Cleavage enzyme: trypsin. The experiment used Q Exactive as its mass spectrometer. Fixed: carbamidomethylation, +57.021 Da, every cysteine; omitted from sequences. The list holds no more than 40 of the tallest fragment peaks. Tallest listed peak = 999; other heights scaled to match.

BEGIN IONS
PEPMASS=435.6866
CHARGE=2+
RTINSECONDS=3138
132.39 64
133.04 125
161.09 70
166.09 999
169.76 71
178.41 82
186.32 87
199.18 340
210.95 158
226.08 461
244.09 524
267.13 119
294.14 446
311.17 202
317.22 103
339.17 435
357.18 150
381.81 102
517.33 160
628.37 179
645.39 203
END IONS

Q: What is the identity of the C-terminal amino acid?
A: F (phenylalanine).

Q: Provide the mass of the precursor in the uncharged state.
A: 869.359 Da, the result of (m/z minus 1.00728) times 2.

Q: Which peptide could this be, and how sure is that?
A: ENLCSTF
Match probability: 95%

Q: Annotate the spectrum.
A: 166.09 -> y1; 244.09 -> b2; 226.08 -> b2-H2O; 339.17 -> b3-H2O; 357.18 -> b3; 133.04 -> immonium C(cam); 267.13 -> y2

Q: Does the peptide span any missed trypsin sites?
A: The peptide contains none.